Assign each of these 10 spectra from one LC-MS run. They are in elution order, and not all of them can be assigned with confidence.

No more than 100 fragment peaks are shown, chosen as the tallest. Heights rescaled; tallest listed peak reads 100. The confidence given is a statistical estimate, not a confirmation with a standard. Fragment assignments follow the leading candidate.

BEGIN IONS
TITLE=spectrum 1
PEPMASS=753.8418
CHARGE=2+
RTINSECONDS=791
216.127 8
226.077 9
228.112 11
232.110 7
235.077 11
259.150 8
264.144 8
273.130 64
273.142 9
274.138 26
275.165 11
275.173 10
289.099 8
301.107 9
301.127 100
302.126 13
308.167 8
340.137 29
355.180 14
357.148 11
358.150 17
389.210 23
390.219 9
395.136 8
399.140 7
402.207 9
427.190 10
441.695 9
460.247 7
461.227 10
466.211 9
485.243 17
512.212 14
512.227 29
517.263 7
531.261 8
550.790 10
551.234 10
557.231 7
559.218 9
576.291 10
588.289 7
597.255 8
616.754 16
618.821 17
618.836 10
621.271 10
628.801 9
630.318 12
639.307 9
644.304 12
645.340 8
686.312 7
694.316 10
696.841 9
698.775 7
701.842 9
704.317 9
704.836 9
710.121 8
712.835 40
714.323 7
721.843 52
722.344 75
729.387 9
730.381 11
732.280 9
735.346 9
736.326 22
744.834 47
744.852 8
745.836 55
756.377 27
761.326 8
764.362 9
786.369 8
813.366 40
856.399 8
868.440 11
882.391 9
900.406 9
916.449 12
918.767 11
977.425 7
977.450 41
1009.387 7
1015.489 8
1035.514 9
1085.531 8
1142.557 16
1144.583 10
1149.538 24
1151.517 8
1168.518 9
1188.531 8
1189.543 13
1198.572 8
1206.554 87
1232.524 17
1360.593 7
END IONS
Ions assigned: b2 at 301.127, y12 at 1206.554, prec-CH4SO^2 iso1 at 722.344, a2 at 273.130, prec-CH4SO^2 at 721.843, prec-H2O^2 at 744.834, y9-H2O at 977.450, b7 at 813.366, b5 at 512.227, b3-H2O at 340.137, y11 at 1149.538, y4 at 389.210, b3 at 358.150, b11 at 1232.524, b11^2 at 616.754, y12-CH4SO at 1142.557, y12-NH3 at 1189.543, y7-CH4SO at 630.318, y7 at 694.316, y3 at 275.173, b8-H2O^2 at 441.695, b11-CH4SO at 1168.518, b8-H2O at 882.391, y8-CH4SO at 729.387, b8 at 900.406, y12-H2O at 1188.531, y11-CH4SO at 1085.531, b13 at 1360.593, y5 at 460.247
Ranking: {"HYGPGW(ox)VSM(ox)ANAGK": "55%", "HYGP(ox)GWVSM(ox)ANAGK": "20%", "another sequence or form": "25%"}

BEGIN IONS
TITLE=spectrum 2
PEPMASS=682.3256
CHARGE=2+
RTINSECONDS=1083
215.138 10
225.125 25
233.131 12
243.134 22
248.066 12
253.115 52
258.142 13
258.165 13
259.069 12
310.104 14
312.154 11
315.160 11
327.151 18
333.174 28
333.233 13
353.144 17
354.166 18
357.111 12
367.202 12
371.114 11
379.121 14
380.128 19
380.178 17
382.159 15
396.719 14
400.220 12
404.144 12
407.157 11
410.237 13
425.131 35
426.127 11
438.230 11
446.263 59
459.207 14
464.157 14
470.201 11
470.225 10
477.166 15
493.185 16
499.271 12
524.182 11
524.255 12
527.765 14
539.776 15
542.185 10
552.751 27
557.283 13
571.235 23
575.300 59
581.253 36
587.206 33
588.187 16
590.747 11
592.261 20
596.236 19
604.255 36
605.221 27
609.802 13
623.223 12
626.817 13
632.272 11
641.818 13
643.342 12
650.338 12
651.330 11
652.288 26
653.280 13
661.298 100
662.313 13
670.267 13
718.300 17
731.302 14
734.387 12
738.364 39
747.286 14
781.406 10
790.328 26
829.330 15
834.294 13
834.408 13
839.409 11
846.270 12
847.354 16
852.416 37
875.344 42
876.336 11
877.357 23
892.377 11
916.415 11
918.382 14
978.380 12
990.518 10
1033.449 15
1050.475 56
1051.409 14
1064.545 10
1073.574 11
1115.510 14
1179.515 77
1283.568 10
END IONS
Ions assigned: y10 at 1179.515, y4 at 446.263, y5 at 575.300, y9 at 1050.475, y6 at 738.364, y7 at 852.416, y10-H2O^2 at 581.253, y3 at 333.174, LEE(-h2o) internal at 354.166, y9-NH3 at 1033.449, b8 at 918.382, y5-H2O at 557.283, y7-H2O at 834.408, NYE internal at 407.157, y8^2 at 470.225
Ranking: {"ALEE(-h2o)SNYELEGK": "65%", "ALEES(-h2o)NYELEGK": "20%", "another sequence or form": "15%"}

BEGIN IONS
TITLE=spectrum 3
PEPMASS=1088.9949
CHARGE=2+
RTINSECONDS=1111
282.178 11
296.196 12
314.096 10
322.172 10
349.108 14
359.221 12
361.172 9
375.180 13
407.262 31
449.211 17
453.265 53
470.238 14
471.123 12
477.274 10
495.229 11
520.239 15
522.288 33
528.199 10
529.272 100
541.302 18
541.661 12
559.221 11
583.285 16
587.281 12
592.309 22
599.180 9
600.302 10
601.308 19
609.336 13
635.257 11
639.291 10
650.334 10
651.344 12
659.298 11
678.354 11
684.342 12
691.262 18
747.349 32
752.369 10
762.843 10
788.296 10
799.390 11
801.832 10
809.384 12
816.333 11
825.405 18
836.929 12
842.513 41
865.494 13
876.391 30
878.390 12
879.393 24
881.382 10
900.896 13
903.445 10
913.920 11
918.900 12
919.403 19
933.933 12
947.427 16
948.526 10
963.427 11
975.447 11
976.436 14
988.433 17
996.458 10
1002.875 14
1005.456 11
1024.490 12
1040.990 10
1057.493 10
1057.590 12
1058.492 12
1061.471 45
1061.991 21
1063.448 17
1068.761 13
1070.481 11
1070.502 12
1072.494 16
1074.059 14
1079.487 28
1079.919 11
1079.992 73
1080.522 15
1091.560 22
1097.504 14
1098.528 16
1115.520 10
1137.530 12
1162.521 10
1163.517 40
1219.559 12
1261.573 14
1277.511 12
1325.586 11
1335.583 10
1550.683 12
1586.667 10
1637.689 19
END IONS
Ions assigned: y5 at 529.272, prec-NH3^2 at 1079.992, b4 at 453.265, y11 at 1061.471, y12 iso1 at 1163.517, b5-H2O at 522.288, y7 at 747.349, y8 at 876.391, prec-H2O^2 at 1079.487, y6 iso1 at 601.308, y19^2 iso1 at 919.403, b8-H2O at 825.405, y9 at 947.427, y6-NH3 at 583.285, b11-H2O at 1097.504, b6-H2O at 609.336, y13 at 1219.559, y19^2 at 918.900, y20^2 at 975.447, y6 at 600.302, b11 at 1115.520, b3-H2O at 322.172, b10-H2O at 996.458, y12 at 1162.521
Ranking: {"EPLLSSSENGTGGAEM(ox)APADAR with an M+1 precursor": "98%"}

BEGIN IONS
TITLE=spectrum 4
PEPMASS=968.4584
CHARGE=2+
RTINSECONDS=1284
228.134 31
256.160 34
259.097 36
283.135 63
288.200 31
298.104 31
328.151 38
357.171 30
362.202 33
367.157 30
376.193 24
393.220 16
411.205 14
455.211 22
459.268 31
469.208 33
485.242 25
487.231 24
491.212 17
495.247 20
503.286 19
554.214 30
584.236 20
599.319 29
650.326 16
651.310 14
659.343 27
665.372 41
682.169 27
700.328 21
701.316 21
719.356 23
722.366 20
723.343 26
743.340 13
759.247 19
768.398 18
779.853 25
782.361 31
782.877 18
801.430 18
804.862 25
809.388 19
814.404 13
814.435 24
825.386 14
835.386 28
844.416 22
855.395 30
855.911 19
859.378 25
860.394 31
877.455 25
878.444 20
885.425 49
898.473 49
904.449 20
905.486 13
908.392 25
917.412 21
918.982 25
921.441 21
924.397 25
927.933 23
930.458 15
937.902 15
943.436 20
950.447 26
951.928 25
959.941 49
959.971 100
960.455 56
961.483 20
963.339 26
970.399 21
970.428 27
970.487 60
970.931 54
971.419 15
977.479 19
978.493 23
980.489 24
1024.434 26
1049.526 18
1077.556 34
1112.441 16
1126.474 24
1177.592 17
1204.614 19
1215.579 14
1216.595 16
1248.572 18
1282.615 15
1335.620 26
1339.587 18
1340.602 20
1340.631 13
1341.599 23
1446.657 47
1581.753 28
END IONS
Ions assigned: y8-NH3 at 960.455, b2 at 228.134, y2 at 288.200, b8 at 859.378, y4 at 503.286, y8 at 977.479, y10 at 1204.614, y5 at 650.326
Ranking: {"NITGTDEQVQQAM(ox)QSLR with an M+1 precursor": "45%", "another sequence or form": "55%"}

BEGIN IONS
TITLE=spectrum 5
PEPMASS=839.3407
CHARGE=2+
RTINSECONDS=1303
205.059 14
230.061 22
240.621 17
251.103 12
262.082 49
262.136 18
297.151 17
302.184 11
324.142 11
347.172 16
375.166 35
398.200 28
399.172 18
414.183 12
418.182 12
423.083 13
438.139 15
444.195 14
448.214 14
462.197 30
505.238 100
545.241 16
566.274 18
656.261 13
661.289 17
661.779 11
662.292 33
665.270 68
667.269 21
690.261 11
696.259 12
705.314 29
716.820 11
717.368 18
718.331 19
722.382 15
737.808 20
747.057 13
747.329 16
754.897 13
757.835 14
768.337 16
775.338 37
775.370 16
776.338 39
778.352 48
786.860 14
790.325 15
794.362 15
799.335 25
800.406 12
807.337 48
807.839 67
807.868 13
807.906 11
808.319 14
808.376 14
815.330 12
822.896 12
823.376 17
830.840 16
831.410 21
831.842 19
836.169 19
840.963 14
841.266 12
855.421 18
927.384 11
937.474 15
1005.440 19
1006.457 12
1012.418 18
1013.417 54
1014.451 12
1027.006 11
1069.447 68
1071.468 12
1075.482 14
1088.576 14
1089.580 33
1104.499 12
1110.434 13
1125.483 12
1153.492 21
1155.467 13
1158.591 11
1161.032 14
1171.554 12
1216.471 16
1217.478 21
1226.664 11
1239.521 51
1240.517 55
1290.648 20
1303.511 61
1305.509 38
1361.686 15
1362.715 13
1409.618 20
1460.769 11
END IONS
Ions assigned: y4 at 505.238, y5 at 665.270, prec-CH4SO^2 iso1 at 807.839, y11 at 1303.511, b10 at 1013.417, b3 at 262.082, y6 at 778.352, prec-CH4SO^2 at 807.337, b4 at 375.166, b5 at 462.197, b5-CH4SO at 398.200, y10 iso1 at 1217.478, y2 at 262.136, y10 at 1216.471, a4 at 347.172, prec-NH3^2 at 830.840, b2 at 205.059, y3 at 448.214, b5-H2O at 444.195
Ranking: {"GM(ox)GLSMGSM(diox)IC(cam)GWDK": "60%", "GM(ox)GLSM(diox)GSMIC(cam)GWDK": "30%"}

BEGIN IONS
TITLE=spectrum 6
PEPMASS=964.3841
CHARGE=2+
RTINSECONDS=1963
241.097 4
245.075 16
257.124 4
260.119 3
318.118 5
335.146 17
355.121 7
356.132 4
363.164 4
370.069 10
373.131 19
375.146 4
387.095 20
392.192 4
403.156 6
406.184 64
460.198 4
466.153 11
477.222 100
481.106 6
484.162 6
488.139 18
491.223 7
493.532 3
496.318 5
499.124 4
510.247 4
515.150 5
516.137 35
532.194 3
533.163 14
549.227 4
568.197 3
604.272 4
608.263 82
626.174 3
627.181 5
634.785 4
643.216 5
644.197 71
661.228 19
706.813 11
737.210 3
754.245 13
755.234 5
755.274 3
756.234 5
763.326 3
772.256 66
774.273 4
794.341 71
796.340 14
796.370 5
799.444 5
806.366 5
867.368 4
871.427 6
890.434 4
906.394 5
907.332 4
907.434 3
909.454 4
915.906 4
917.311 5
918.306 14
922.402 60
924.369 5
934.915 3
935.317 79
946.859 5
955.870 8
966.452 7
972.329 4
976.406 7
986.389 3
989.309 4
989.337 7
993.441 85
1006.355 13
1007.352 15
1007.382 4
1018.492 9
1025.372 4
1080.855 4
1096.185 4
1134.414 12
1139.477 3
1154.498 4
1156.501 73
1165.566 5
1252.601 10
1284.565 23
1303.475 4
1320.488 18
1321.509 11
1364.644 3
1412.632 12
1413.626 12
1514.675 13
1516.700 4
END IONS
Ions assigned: y4 at 477.222, y8 at 993.441, y5 at 608.263, b7 at 935.317, y9 at 1156.501, y6 at 794.341, b5 at 644.197, b6 at 772.256, y3 at 406.184, y7 at 922.402, b4 at 516.137, y10 at 1284.565, b3 at 387.095, b10 at 1320.488, y2 at 335.146, DE internal at 245.075, b8 iso1 at 1007.352, b8 at 1006.355, b6-H2O at 754.245, b9 at 1134.414, y11^2 at 706.813, b3-NH3 at 370.069, prec-NH3^2 at 955.870, QQYA internal at 491.223, b8-NH3 at 989.337, y8-NH3 at 976.406, b7-H2O at 917.311, b6-NH3 at 755.234, y2-NH3 at 318.118, QQ internal at 257.124, b10-NH3 at 1303.475, y4-NH3 at 460.198, QYA internal at 363.164, EQQY internal at 549.227, y9-NH3 at 1139.477
Ranking: {"C(cam)Q(-nh3)DEQQYAQWMAAC(cam)R": "70%", "another sequence or form": "30%"}

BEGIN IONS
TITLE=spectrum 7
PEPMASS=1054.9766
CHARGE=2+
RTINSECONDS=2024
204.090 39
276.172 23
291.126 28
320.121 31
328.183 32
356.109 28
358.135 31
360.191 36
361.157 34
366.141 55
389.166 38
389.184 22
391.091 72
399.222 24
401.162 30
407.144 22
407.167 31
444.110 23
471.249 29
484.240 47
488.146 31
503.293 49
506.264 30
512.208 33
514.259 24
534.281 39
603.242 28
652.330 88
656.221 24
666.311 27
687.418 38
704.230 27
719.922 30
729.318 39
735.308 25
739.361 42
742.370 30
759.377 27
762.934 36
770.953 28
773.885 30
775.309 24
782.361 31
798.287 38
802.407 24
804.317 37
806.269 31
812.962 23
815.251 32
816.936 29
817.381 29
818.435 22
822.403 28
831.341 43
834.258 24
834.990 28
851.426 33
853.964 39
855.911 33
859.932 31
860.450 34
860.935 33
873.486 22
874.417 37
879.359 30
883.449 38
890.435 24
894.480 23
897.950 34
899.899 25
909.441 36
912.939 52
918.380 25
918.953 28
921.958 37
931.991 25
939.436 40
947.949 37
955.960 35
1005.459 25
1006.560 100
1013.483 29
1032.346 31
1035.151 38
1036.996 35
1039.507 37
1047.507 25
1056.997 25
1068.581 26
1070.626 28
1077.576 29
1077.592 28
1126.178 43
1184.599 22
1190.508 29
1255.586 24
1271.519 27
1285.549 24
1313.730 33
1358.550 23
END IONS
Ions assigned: y9 at 1006.560, y5 at 652.330, b3 at 391.091, y16-NH3^2 at 851.426, b7-H2O at 815.251, y16^2 at 859.932, b9 at 1032.346, b4 at 488.146, y10 at 1077.592, y15-H2O^2 at 802.407, b13 at 1358.550
Ranking: {"C(cam)DDPDTEQAALAAVDYINK": "65%", "another sequence or form": "35%"}

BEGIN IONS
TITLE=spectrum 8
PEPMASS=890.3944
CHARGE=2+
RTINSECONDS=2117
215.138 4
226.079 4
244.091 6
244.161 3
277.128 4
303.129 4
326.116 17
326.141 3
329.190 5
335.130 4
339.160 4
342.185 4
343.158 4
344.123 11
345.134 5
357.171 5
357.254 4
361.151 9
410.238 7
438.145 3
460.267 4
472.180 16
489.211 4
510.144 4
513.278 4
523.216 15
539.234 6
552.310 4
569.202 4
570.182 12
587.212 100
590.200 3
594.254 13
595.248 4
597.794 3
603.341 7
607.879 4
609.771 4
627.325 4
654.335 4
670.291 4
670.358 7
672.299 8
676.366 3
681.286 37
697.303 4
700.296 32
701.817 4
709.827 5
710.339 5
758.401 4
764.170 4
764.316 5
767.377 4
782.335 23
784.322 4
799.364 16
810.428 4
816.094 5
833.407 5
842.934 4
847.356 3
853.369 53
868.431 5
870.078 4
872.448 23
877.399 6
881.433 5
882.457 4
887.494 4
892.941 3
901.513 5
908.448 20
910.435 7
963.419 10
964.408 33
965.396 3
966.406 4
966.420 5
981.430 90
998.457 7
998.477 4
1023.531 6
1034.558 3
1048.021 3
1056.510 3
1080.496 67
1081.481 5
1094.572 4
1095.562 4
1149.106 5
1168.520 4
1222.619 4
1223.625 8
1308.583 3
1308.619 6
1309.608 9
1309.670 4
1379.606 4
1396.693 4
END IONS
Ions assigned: b5 at 587.212, y9 at 981.430, y10 at 1080.496, y8 at 853.369, y6 at 681.286, y9-NH3 at 964.408, b6 at 700.296, y7 at 782.335, b3-H2O at 326.116, b4 at 472.180, b7 at 799.364, y4 at 523.216, y5 at 594.254, b5-NH3 at 570.182, b3 at 344.123, y9-H2O at 963.419, a6 at 672.299, b9 at 998.457, QD internal at 244.091, y12 at 1308.619, y7-H2O at 764.316, y13-H2O^2 at 709.827, b11-H2O at 1168.520, b5-H2O at 569.202, VQD internal at 343.158
Ranking: {"C(pyrocam)TVQDLVQATSAC(cam)ESK": "70%", "another sequence or form": "30%"}

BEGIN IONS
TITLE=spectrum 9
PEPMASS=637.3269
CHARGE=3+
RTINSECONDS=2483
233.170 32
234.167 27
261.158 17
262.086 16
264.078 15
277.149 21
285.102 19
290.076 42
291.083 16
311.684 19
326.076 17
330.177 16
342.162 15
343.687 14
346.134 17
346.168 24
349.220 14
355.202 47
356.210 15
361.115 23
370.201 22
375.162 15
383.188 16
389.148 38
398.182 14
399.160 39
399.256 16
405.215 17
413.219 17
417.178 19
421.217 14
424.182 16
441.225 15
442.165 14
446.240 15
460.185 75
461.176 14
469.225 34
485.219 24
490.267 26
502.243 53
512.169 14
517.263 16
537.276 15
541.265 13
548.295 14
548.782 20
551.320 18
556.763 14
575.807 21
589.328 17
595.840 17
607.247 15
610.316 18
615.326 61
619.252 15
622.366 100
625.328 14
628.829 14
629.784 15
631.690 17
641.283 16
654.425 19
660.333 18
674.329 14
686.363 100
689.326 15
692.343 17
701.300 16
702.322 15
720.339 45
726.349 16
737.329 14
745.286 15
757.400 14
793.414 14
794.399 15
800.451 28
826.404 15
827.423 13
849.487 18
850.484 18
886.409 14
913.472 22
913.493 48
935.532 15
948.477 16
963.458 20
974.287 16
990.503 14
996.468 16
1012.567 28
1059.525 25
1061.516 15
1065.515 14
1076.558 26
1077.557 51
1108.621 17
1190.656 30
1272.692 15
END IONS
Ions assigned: y6 at 686.363, y6-CH4SO at 622.366, AC(cam)EV internal at 460.185, y5 at 615.326, y4 at 502.243, y9 iso1 at 1077.557, y8 at 913.493, y3 at 355.202, b6 at 720.339, C(cam)EV internal at 389.148, VLYN internal at 490.267, y9 at 1076.558, y9-NH3 at 1059.525, y4-NH3 at 485.219, AC(cam)E internal at 361.115, y6-CH4SO^2 at 311.684, y8-CH4SO iso1 at 850.484, y8-CH4SO at 849.487, b2 at 261.158, a6 at 692.343, b8 at 996.468, b6-H2O at 702.322, LM(ox)H internal at 398.182, y6^2 at 343.687
Ranking: {"LFAC(cam)EVLYNIALM(ox)HAK with an M+1 precursor": "98%"}

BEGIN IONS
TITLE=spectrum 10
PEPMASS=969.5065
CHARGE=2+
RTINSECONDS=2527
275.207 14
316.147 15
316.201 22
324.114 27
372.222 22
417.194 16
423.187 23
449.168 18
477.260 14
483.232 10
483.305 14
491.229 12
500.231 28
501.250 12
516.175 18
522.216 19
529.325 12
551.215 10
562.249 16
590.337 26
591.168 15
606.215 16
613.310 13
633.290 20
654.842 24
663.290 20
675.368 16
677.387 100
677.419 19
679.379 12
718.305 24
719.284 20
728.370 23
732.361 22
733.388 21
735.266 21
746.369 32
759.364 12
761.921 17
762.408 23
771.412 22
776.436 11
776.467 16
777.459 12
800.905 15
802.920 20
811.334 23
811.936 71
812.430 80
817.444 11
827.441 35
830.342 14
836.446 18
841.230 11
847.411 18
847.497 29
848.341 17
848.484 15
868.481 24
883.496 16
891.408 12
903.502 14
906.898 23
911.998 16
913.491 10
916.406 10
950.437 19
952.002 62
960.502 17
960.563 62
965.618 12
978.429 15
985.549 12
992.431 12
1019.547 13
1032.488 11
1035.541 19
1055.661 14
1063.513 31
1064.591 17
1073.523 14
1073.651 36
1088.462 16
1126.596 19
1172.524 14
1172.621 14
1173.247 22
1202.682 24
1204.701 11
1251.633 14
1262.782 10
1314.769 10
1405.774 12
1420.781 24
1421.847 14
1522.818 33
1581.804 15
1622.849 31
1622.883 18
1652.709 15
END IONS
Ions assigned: y6 at 677.387, y14^2 iso1 at 812.430, y14^2 at 811.936, y9 at 960.563, y10 at 1073.651, y14 at 1622.849, y8 at 847.497, b5-H2O at 500.231, y5 at 590.337, y15^2 at 868.481, y11 at 1202.682, b6-H2O at 718.305, y12 at 1420.781, y3-H2O at 372.222, y14-H2O^2 at 802.920, a8 at 950.437, prec-H2O^2 at 960.502, b4 at 417.194, TW(diox)EI internal at 562.249, y16^2 at 911.998, b8 at 978.429, b3 at 316.147, b9-H2O at 1073.523, y2 at 275.207, y4 at 477.260, y10-H2O at 1055.661, y7 at 776.436
Ranking: {"DSITTW(diox)EILAVSLSDKK": "90%"}

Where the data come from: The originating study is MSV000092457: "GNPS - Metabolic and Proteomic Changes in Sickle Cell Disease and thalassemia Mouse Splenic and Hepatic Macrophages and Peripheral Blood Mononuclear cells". The sample under study is from Mus musculus. Conditions of this sample: material: spleen macrophages; health: beta-thalassemia; genotype: Hbbth3/+ (heterozygous beta1/beta2 globin deletion). Digested with trypsin. Run on timsTOF Pro 2.